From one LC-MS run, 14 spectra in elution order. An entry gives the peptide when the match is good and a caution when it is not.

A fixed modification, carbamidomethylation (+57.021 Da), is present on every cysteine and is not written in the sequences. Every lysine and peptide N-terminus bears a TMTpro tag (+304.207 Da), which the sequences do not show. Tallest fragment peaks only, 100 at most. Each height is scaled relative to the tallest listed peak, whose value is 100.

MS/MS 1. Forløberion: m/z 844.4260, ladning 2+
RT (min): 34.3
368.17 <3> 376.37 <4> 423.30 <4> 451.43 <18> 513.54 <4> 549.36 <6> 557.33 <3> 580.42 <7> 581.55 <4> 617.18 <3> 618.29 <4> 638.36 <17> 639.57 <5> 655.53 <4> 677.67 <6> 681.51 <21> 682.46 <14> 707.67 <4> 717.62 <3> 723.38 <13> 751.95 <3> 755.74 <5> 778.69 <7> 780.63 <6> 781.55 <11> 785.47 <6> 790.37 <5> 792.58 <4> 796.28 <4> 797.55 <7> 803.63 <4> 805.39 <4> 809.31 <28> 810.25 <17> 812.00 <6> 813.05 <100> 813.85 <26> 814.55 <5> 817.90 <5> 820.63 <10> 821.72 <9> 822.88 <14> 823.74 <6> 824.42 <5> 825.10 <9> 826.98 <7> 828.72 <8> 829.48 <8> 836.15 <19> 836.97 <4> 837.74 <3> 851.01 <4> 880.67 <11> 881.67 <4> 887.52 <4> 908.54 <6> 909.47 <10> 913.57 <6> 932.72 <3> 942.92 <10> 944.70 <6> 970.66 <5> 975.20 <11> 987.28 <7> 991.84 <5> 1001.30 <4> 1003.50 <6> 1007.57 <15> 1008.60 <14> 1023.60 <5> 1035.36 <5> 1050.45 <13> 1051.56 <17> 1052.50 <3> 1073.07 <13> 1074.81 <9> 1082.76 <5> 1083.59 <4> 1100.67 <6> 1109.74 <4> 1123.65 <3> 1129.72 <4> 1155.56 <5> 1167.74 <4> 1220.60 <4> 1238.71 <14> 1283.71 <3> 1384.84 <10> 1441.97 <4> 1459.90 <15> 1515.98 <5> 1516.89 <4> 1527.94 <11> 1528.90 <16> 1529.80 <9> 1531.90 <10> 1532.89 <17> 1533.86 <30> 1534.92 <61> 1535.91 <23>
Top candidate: no reliable match

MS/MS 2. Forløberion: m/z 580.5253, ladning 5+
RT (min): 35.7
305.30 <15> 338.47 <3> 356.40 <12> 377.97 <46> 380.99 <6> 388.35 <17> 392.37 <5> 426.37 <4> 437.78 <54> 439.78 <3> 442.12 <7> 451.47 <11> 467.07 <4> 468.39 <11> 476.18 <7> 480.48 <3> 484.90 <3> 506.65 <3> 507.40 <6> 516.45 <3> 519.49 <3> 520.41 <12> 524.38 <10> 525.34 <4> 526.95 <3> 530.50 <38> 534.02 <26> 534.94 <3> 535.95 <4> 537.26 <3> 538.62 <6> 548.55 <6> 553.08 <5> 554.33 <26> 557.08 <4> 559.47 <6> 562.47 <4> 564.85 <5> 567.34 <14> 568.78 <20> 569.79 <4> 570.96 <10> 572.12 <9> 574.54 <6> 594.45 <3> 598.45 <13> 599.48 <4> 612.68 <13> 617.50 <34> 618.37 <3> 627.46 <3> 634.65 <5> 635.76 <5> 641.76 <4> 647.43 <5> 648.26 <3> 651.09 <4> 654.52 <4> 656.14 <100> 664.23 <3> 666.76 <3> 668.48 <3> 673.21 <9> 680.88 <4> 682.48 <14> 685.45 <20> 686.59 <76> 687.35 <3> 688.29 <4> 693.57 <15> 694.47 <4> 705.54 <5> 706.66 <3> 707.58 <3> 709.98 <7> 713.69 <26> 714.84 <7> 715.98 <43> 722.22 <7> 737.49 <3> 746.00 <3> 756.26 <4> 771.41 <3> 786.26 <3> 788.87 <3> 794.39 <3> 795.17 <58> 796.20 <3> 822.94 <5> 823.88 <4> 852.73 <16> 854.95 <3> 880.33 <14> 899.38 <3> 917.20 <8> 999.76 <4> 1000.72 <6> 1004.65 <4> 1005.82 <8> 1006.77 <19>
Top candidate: unidentified

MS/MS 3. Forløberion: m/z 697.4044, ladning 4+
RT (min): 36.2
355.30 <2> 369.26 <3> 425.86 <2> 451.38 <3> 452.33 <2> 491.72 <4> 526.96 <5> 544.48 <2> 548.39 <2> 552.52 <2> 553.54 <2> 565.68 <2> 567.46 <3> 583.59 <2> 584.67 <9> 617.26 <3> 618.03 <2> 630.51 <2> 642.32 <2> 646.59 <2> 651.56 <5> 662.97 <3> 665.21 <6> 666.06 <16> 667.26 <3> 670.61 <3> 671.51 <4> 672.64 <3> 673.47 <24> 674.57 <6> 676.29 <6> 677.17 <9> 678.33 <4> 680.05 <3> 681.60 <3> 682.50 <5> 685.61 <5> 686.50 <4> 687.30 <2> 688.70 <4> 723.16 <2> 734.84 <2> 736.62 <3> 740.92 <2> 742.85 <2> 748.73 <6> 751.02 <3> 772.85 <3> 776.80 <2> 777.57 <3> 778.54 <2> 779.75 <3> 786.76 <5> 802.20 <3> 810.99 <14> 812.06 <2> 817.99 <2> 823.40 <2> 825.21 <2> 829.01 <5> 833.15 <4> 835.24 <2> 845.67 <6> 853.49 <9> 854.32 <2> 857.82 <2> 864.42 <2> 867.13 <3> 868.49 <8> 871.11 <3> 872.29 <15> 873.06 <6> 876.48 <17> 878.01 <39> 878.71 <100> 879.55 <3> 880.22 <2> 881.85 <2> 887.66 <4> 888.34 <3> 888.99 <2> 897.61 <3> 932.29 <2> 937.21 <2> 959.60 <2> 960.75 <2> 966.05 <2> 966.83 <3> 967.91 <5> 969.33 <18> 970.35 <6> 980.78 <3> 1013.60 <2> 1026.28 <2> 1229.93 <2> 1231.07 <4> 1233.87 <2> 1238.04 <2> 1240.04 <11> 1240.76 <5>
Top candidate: KLSDDNTIGKEEIQQR (prob. 75%)
Fragment matches: 584.67 b_5++, 673.47 y_5, 674.57 y_5 iso1, 969.33 y_14++

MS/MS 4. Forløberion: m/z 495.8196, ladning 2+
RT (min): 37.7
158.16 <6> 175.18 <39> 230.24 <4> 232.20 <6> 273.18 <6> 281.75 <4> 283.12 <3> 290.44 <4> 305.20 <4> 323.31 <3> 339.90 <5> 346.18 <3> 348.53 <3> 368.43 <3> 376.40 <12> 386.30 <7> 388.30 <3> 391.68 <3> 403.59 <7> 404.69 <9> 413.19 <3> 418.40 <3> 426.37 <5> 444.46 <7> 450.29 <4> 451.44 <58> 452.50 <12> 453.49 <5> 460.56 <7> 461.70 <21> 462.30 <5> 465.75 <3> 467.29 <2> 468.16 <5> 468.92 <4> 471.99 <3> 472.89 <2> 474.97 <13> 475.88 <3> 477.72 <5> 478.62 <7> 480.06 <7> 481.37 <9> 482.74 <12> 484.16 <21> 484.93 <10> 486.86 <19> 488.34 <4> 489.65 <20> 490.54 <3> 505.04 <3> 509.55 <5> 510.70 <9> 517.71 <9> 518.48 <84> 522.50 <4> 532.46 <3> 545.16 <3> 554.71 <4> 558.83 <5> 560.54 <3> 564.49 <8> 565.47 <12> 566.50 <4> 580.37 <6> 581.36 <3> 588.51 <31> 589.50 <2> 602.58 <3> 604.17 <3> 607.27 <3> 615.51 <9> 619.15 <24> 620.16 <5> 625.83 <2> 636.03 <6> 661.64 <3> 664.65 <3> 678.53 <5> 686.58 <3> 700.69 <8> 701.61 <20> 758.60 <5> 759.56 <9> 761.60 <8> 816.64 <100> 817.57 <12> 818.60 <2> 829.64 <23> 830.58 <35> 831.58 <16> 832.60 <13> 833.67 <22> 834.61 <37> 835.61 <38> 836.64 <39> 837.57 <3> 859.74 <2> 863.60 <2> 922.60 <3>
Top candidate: not identified

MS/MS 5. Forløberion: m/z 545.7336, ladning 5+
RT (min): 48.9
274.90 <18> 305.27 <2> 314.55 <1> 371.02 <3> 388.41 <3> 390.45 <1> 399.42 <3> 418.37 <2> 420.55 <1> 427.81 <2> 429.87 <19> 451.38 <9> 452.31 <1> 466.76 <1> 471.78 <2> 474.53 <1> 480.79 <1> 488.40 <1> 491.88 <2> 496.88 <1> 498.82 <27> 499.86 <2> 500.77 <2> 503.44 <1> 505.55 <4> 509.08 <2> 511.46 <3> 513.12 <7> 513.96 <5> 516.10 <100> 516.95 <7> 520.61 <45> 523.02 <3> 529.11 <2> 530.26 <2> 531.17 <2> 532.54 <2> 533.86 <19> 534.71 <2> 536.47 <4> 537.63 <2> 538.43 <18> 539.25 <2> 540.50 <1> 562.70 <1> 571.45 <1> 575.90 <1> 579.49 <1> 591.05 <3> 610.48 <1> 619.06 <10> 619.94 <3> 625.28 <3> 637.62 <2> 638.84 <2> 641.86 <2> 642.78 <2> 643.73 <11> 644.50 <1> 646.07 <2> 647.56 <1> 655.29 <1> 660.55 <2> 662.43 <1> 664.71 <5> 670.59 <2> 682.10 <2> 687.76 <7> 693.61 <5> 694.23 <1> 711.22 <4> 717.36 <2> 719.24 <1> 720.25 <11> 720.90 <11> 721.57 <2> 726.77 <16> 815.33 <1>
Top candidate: IELHGKPIEVEHSVPK (prob. 60%)
Fragment matches: 274.90 y_2++, 451.38 y_1, 452.31 y_1 iso1, 643.73 y_12+++ or b_6++, 660.55 b_3, 720.25 y_10++, 726.77 b_14+++ or y_14+++

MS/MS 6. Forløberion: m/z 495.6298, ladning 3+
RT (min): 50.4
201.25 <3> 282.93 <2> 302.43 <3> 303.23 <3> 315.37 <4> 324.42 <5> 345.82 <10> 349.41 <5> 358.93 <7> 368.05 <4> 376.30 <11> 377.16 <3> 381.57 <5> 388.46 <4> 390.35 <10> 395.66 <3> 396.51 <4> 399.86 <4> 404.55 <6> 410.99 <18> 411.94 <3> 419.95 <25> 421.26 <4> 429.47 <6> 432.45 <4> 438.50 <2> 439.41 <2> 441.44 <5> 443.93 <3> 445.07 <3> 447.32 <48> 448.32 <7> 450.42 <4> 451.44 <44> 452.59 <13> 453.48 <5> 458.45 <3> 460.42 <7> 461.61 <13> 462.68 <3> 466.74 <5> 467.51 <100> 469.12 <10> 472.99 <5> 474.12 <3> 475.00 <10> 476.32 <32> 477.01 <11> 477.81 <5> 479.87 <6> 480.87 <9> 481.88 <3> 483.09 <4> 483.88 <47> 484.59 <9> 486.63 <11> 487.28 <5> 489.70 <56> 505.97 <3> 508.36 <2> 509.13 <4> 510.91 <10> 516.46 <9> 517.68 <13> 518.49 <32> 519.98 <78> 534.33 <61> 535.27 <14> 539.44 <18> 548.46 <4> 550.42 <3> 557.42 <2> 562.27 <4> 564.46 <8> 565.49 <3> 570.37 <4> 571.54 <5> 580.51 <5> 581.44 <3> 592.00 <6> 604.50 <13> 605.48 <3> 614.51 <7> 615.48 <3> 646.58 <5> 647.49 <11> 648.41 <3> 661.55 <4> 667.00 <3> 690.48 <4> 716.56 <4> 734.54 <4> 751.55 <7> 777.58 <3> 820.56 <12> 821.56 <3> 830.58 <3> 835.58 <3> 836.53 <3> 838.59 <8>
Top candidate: no reliable match

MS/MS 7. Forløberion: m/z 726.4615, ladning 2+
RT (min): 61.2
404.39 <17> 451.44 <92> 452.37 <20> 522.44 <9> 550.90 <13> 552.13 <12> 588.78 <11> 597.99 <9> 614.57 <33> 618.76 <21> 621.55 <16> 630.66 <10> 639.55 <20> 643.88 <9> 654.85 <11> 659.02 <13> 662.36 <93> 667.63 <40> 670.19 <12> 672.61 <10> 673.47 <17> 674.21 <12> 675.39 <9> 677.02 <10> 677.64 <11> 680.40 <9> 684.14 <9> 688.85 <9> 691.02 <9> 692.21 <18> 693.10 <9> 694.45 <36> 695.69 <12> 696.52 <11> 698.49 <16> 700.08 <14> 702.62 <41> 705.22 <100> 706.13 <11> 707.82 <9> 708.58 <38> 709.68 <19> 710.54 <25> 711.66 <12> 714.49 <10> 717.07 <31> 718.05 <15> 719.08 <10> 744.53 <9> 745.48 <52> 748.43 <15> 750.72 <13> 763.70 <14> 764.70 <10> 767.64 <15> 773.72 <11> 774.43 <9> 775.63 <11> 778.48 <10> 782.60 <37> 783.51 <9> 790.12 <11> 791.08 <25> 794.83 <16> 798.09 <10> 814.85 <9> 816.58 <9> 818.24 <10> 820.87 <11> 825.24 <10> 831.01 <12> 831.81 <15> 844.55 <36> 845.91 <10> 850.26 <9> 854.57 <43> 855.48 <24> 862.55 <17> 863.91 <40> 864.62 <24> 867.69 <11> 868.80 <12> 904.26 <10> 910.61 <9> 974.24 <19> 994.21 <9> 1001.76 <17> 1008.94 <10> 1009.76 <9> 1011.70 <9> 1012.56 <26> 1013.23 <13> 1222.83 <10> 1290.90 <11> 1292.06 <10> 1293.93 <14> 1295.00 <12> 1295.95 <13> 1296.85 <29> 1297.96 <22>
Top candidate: VQGLEGIK (prob. 35%)
Fragment matches: 404.39 b_1, 451.44 y_1, 452.37 y_1 iso1, 621.55 y_3, 702.62 b_4, 717.07 parent-H2O++, 750.72 y_4, 863.91 y_5, 1001.76 b_7

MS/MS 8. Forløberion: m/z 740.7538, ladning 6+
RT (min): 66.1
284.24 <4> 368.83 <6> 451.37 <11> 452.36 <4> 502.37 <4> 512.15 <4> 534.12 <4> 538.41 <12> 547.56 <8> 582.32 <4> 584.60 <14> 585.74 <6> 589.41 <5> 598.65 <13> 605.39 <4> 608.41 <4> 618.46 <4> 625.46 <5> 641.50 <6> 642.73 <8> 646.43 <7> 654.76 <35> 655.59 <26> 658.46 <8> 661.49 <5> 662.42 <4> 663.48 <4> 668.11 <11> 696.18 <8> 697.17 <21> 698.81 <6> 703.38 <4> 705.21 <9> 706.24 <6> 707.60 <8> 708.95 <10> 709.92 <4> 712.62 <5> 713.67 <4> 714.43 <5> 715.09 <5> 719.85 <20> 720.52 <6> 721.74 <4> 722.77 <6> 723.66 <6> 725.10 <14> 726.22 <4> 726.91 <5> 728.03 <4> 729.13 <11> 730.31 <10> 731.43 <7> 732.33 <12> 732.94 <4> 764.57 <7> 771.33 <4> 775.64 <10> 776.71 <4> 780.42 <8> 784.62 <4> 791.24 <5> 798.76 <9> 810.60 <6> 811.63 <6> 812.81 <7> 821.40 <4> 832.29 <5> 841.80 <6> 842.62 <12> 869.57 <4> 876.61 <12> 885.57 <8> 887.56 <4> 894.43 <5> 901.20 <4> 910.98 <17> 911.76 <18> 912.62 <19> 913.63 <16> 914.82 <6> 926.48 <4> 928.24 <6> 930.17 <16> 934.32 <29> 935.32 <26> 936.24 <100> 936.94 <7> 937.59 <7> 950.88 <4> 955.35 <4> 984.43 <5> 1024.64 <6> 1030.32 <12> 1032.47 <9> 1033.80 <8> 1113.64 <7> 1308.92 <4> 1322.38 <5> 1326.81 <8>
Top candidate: unidentified

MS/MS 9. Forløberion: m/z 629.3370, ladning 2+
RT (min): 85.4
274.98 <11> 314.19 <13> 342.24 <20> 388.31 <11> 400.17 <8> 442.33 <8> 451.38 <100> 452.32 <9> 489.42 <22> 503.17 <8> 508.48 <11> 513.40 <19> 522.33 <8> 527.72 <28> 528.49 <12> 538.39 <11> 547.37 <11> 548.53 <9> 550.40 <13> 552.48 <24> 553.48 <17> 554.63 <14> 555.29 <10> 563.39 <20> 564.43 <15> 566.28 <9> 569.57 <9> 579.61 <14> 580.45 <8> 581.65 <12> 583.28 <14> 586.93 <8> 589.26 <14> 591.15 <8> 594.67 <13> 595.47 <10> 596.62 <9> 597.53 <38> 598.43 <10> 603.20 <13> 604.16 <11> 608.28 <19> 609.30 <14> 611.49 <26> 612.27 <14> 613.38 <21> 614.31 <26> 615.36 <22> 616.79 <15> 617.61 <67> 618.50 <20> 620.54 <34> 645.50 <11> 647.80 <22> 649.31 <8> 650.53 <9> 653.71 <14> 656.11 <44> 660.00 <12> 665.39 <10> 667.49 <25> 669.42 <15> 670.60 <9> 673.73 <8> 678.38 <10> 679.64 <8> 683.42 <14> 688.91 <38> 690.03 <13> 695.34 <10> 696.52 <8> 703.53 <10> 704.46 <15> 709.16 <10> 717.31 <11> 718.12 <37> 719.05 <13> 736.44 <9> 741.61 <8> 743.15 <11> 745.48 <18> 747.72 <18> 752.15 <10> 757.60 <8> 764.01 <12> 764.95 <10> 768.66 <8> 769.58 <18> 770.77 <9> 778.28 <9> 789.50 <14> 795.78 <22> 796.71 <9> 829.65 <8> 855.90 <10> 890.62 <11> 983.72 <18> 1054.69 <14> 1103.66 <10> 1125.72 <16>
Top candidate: no peptide assigned

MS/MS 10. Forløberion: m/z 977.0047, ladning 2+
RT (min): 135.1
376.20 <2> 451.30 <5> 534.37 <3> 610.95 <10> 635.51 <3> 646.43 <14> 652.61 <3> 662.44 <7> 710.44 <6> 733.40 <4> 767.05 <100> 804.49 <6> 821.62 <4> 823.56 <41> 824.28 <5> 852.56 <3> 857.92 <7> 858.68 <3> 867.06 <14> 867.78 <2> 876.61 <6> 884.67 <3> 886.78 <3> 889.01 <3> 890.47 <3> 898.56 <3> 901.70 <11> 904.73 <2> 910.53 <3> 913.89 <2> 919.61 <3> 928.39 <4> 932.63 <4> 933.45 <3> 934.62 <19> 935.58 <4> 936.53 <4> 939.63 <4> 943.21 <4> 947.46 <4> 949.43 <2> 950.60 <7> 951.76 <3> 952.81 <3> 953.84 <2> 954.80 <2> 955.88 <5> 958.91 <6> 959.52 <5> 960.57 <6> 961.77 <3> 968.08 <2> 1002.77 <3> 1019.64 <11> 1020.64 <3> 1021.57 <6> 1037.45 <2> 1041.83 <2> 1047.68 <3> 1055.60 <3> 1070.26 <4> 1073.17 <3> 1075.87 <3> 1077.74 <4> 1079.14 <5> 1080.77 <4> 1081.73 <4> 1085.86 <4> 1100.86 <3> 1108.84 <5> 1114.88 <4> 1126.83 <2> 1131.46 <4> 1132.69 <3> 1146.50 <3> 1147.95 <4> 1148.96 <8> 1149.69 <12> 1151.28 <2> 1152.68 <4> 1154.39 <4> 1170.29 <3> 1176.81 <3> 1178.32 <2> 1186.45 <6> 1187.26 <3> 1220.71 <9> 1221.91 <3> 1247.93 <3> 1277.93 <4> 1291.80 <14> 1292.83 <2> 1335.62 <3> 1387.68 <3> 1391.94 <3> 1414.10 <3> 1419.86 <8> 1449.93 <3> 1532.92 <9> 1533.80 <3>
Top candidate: none found

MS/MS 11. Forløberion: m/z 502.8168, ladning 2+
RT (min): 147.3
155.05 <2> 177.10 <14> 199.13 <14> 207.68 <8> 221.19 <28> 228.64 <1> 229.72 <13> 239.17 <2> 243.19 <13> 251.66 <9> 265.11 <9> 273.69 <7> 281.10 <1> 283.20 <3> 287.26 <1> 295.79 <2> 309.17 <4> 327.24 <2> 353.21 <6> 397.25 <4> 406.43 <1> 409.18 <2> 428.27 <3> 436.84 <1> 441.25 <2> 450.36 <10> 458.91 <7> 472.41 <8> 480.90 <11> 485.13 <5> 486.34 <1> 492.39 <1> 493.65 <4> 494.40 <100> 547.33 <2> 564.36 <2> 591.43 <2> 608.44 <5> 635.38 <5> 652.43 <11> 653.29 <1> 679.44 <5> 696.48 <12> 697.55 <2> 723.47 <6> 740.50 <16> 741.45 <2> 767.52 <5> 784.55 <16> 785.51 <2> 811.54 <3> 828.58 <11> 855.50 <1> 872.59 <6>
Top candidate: no peptide assigned

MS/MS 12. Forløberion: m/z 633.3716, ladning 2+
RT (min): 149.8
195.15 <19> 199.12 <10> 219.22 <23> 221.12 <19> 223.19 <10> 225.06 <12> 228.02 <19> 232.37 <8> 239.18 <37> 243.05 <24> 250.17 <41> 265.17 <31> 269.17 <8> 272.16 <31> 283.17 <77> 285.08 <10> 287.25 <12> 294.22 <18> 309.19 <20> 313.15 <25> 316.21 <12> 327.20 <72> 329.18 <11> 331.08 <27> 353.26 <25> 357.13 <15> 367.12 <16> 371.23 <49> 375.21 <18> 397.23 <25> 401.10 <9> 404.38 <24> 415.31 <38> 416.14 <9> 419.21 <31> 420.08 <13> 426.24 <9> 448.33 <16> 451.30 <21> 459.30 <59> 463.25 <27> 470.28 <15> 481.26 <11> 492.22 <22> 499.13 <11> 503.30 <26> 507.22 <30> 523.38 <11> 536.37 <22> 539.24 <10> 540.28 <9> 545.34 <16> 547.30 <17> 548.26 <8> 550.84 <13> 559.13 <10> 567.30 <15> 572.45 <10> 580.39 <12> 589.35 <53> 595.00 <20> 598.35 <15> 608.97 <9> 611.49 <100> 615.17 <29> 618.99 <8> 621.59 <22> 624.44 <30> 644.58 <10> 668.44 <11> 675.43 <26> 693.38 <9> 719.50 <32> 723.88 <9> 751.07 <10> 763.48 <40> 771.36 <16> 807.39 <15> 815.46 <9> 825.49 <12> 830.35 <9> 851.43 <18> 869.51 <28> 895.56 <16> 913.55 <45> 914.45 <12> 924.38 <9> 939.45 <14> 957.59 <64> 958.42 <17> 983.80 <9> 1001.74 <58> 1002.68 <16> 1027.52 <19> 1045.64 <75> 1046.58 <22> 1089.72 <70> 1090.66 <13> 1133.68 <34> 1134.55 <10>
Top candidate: no reliable match

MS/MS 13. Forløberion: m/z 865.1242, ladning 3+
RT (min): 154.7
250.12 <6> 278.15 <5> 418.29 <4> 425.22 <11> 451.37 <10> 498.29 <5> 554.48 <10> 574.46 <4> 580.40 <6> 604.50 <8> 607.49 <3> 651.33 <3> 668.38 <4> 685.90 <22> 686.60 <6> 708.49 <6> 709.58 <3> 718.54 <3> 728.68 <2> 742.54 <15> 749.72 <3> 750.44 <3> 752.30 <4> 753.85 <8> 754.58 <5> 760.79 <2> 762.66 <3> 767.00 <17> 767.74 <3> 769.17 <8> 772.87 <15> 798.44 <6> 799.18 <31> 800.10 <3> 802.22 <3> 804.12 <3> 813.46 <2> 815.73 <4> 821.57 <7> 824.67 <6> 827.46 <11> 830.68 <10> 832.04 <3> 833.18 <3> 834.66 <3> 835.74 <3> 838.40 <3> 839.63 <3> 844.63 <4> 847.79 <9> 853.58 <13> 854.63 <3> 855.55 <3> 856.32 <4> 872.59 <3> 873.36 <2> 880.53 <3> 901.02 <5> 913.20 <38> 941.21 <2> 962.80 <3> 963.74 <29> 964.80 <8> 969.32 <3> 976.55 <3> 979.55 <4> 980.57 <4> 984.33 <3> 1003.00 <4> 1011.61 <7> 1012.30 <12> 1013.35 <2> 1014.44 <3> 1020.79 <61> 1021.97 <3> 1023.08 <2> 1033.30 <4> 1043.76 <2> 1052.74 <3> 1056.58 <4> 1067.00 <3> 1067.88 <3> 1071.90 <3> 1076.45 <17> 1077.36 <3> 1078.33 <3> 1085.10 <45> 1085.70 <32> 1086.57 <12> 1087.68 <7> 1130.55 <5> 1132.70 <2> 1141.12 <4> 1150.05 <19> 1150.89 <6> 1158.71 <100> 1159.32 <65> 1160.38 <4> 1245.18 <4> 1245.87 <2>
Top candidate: DGNGTVDFPEFLGMMARK (prob. 40%)
Fragment matches: 451.37 y_1, 604.50 b_9++, 607.49 y_2, 742.54 y_10++ or b_11++, 799.18 b_12++, 827.46 b_13++

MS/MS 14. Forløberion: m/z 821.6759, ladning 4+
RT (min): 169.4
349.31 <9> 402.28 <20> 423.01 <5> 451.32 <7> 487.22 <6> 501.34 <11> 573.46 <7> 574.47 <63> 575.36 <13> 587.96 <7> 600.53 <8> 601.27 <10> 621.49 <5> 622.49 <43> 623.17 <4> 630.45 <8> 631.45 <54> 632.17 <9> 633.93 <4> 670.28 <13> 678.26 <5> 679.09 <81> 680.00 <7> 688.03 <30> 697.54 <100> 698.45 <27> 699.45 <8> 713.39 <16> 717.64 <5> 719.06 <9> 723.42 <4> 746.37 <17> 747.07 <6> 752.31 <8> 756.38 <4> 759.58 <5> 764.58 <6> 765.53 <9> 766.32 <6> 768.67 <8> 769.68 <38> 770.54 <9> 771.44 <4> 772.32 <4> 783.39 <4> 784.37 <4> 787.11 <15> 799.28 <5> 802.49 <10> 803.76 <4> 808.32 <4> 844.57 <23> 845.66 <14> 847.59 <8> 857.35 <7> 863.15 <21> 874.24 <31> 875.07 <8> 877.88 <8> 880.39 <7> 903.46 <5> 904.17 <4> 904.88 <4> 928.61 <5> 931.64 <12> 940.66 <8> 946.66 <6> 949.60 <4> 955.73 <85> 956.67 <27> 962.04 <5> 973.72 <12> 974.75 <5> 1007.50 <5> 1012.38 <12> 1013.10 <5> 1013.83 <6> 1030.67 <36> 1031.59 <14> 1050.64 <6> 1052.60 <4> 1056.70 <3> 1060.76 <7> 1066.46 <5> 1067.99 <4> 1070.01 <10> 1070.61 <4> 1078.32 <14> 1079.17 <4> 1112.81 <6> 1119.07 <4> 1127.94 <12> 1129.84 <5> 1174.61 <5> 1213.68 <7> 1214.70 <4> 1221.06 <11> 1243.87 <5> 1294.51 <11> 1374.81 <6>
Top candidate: GLVPMEENSIYSSWQEVGEFPVVVQR (prob. 99%)
Share of listed intensity explained: 56%
Bond coverage: 18 of 25
Order not fixed by the main ion series: G1-V3, P4-M5, Q15-E16, V24-R26
Fragment matches: 349.31 y_6++, 402.28 y_3, 501.34 y_4, 574.47 b_3, 575.36 b_3 iso1, 600.53 y_5, 631.45 b_9++, 688.03 b_10++, 697.54 y_6, 698.45 y_6 iso1, 769.68 b_11++, 787.11 y_13++, 802.49 b_5, 844.57 y_7, 845.66 y_7 iso1, 847.59 b_13-H2O++, 874.24 y_15++, 931.64 b_6, 949.60 b_14++, 955.73 y_16++, 973.72 y_8, 974.75 y_8 iso1, 1012.38 y_17++, 1030.67 y_9, 1031.59 y_9 iso1, 1060.76 b_7, 1078.32 b_16++, 1127.94 b_17++, 1129.84 y_10, 1174.61 b_8, 1221.06 b_19++, 1294.51 b_20++, 1374.81 b_10

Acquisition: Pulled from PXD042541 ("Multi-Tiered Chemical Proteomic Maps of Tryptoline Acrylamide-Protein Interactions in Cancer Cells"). Species sampled: Homo sapiens. Sample details: strain: Ramos; material: cells. Digestion of the proteins employed trypsin. Note that fragmentation was by CID. Fragments were measured at unit resolution, so match them within 0.5 m/z.